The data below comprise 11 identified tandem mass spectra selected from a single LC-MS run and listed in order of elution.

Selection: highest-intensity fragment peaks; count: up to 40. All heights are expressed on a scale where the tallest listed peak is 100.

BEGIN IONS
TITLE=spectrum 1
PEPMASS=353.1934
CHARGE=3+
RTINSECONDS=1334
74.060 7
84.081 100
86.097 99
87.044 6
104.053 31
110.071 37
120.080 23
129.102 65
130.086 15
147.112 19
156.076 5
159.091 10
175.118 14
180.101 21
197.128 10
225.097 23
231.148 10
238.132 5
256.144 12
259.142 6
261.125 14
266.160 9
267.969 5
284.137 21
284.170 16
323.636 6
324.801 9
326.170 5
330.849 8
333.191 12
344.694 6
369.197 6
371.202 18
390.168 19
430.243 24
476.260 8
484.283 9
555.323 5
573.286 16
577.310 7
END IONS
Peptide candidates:
1. LM[Oxidation]EIALSHK (99%)
PTMs: oxidation on M2; Calculated monoisotopic mass: 1056.5638 Da
Peak labels: 74.06 = y1^2+, 84.08 = imm K-NH3, 86.10 = imm L/I, 104.05 = imm M, 110.07 = imm H, 129.10 = y1-H2O, 130.09 = y1-NH3, 147.11 = y1, 197.13 = b2-CH4SO, 261.13 = b2, 266.16 = y2-H2O, 284.17 = y2, 326.17 = b3-CH4SO, 371.20 = y3, 390.17 = b3, 484.28 = y4, 555.32 = y5

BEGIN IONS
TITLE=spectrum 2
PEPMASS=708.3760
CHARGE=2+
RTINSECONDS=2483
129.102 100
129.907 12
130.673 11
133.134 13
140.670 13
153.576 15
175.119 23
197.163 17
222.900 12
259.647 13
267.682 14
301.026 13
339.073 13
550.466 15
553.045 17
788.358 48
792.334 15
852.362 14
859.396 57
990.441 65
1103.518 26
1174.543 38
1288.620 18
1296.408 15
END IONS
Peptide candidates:
1. KLAIMAGPC[Carbamidomethyl]AVER (90%)
PTMs: carbamidomethylation on C9; Calculated monoisotopic mass: 1414.7425 Da
Peak labels: 175.12 = y1, 788.36 = y7, 859.40 = y8, 990.44 = y9, 1103.52 = y10, 1174.54 = y11

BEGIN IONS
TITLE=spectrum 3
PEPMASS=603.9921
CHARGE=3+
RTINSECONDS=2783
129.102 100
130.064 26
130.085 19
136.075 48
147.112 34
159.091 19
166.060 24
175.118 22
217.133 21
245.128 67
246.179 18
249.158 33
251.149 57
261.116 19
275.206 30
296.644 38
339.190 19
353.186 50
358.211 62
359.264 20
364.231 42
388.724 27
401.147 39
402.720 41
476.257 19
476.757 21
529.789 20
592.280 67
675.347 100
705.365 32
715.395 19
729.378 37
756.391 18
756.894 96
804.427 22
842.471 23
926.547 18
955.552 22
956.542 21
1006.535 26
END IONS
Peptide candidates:
1. KGPDGHLVFALPMGDKK (90%)
PTMs: none; Calculated monoisotopic mass: 1808.9607 Da
Peak labels: 129.10 = y1-H2O, 130.09 = y1-NH3, 147.11 = y1, 275.21 = y2, 296.64 = b6^2+, 353.19 = b7^2+, 401.15 = internal PMGD, 402.72 = b8^2+, 476.26 = b9^2+, 476.76 = b9^2+ iso1, 592.28 = b6, 675.35 = y6, 705.37 = b7, 804.43 = b8, 1006.54 = y9

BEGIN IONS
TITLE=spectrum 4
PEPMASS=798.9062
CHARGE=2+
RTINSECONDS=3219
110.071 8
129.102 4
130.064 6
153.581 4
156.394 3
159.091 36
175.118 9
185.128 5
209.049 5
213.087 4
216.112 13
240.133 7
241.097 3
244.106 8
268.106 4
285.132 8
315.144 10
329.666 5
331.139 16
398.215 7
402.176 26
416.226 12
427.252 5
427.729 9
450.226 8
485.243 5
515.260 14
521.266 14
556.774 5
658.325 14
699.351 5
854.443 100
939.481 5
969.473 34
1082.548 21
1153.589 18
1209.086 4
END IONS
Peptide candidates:
1. LSGWAIDPVHATSSR (99%)
PTMs: none; Calculated monoisotopic mass: 1595.8056 Da
Peak labels: 110.07 = imm H, 159.09 = imm W, 175.12 = y1, 185.13 = internal AI, 213.09 = internal DP, 216.11 = internal GW-CO, 240.13 = b3-H2O, 244.11 = internal GW, 315.14 = internal GWA, 331.14 = internal SGW, 402.18 = internal SGWA, 427.73 = y8^2+, 450.23 = y4, 485.24 = y9^2+, 515.26 = b5, 521.27 = y5, 658.33 = y6, 854.44 = y8, 939.48 = b9, 969.47 = y9, 1082.55 = y10, 1153.59 = y11

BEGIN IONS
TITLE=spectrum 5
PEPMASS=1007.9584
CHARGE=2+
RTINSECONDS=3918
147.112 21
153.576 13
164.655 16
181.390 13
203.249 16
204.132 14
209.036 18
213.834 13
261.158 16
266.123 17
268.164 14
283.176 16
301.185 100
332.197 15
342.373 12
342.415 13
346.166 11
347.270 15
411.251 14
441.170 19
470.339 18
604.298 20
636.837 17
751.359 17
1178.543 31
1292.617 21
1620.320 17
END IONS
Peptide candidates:
1. ISDNM[Oxidation]FLGANNAFSSEPGK (90%)
PTMs: oxidation on M5; Calculated monoisotopic mass: 2013.9102 Da
Peak labels: 147.11 = y1, 204.13 = y2, 283.18 = y3-H2O, 301.19 = y3, 604.30 = y6, 751.36 = y7, 1178.54 = y12

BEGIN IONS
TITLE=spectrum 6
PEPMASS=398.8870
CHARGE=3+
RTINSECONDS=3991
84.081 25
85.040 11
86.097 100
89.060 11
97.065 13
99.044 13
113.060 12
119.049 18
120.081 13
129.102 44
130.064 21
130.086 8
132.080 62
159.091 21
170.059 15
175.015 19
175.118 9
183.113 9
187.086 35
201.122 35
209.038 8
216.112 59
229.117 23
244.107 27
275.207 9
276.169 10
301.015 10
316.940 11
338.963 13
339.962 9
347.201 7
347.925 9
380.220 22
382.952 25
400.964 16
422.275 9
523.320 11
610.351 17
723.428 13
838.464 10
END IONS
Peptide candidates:
1. GWLDLSTFKK (98%)
PTMs: none; Calculated monoisotopic mass: 1193.6445 Da
Peak labels: 84.08 = imm K-NH3, 86.10 = imm L/I, 120.08 = imm F, 129.10 = y1-H2O, 130.09 = y1-NH3, 159.09 = imm W, 216.11 = a2, 244.11 = b2, 275.21 = y2, 422.28 = y3, 523.32 = y4, 610.35 = y5, 723.43 = y6, 838.46 = y7

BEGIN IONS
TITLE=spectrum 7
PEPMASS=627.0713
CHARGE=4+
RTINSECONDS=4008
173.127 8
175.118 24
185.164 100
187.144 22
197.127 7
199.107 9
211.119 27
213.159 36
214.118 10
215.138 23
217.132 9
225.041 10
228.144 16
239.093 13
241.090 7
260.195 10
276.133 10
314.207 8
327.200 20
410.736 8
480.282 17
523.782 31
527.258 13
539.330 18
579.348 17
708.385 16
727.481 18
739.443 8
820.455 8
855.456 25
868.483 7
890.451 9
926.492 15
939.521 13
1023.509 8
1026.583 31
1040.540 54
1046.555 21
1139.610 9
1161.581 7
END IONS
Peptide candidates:
1. TPVGNKEPFFQVDPEFRGEALK (90%)
PTMs: none; Calculated monoisotopic mass: 2504.2700 Da
Peak labels: 199.11 = b2, 260.20 = y2, 314.21 = y3-NH3, 410.74 = y7^2+, 523.78 = y9^2+, 820.46 = y7, 890.45 = y15^2+, 1023.51 = b18^2+, 1046.56 = y9, 1161.58 = y10
Apparently also in the isolation window: IVNAFEVGYLK, 2+, precursor 626.85. Ions: 213.16 = b2, 327.20 = b3, 480.28 = y4, 579.35 = y5, 708.39 = y6, 855.46 = y7, 926.49 = y8, 1040.54 = y9

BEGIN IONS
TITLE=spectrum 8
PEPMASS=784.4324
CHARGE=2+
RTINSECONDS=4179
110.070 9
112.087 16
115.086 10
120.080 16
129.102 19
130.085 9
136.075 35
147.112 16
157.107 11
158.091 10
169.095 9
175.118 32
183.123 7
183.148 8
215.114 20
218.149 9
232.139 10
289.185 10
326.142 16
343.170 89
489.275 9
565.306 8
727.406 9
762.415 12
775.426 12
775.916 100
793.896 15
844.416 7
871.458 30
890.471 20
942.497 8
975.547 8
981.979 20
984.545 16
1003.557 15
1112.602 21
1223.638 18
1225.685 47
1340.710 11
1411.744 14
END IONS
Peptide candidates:
1. RADIGLTYIYGIGR (99%)
PTMs: none; Calculated monoisotopic mass: 1566.8518 Da
Peak labels: 112.09 = imm R-NH3, 136.08 = imm Y, 157.11 = y1-H2O, 158.09 = y1-NH3, 175.12 = y1, 215.11 = y2-NH3, 232.14 = y2, 326.14 = b3-NH3, 343.17 = b3, 565.31 = y5, 727.41 = b7, 775.43 = p-H2O^2+, 775.92 = p-NH3^2+, 890.47 = b8, 942.50 = y8, 1003.56 = b9, 1112.60 = y10, 1223.64 = b11, 1225.69 = y11, 1340.71 = y12, 1411.74 = y13

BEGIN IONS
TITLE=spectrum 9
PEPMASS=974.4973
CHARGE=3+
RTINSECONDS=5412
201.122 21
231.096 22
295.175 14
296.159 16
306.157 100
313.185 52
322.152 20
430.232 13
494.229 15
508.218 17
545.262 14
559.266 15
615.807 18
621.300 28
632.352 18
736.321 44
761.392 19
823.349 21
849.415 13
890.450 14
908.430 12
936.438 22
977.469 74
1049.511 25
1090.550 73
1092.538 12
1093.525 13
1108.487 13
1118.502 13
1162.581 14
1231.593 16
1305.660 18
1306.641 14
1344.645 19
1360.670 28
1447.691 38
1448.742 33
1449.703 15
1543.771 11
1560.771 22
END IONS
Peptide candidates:
1. QAIPNGC[Carbamidomethyl]HTGVLLISGNVLSEEVQMVR (90%)
PTMs: carbamidomethylation on C7; Calculated monoisotopic mass: 2920.4899 Da
Peak labels: 201.12 = internal IS, 295.18 = b3-H2O, 296.16 = b3-NH3, 313.19 = b3, 559.27 = b11-H2O^2+, 615.81 = b12-H2O^2+, 632.35 = y5, 761.39 = y6, 977.47 = y8, 1090.55 = y9, 1118.50 = b11-NH3, 1162.58 = y21-NH3^2+, 1231.59 = b12-NH3, 1360.67 = y12, 1543.77 = y14-NH3

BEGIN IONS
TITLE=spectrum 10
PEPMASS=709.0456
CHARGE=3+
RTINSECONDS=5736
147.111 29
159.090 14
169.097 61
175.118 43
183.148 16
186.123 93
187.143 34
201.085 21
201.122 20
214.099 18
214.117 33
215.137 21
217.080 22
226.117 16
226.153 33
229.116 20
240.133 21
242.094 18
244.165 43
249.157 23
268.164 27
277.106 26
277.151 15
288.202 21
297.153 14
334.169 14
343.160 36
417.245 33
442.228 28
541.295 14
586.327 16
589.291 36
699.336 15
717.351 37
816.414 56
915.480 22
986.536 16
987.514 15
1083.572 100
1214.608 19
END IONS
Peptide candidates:
1. NVEVVLGTVMPAVVQGDELR (99%)
PTMs: none; Calculated monoisotopic mass: 2124.1249 Da
Peak labels: 169.10 = internal PA, 175.12 = y1, 186.12 = a2, 201.12 = internal TV, 214.12 = b2, 229.12 = internal VE, 268.16 = internal PAV, 288.20 = y2, 343.16 = b3, 417.25 = y3, 442.23 = b4, 541.30 = b5, 589.29 = y5, 699.34 = y6-H2O, 717.35 = y6, 816.41 = y7, 915.48 = y8, 986.54 = y9, 1083.57 = y10, 1214.61 = y11

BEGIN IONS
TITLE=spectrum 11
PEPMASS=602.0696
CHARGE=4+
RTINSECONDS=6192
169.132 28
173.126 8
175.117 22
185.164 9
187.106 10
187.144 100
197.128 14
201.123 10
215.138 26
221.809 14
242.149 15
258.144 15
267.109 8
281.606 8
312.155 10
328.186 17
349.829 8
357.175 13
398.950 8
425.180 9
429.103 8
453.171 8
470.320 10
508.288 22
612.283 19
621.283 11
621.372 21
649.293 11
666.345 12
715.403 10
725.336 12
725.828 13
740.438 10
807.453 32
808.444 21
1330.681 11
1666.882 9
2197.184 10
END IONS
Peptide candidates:
1. TLPVDEAHLVSGLEHWLYGLR (90%)
PTMs: none; Calculated monoisotopic mass: 2404.2539 Da
Peak labels: 175.12 = y1, 187.11 = internal VS, 187.14 = a2, 197.13 = b2-H2O, 215.14 = b2, 258.14 = internal SGL, 267.11 = internal EH, 312.16 = internal PVD, 453.17 = internal DEAH, 508.29 = y4, 621.37 = y5, 649.29 = internal PVDEAH, 807.45 = y6, 1330.68 = y11

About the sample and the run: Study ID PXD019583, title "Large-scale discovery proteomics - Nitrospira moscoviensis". Sampled organism(s): Nitrospira moscoviensis. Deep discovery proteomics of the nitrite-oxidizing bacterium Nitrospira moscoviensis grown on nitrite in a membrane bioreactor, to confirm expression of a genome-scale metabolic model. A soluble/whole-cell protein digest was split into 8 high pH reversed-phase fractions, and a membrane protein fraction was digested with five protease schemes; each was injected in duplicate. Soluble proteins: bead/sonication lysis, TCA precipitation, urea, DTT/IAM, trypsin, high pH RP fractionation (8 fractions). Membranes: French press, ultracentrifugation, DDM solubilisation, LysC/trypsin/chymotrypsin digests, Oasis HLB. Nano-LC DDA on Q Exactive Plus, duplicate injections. Sample details: run type: fraction series; strain: M-1; genome: NZ_CP011801.1; material: cells; medium: NOB mineral salts medium with nitrite; setting: membrane bioreactor, steady state; extract: soluble protein fraction, high pH reversed-phase fractionated; fraction: high pH fraction 6. The protease used was trypsin.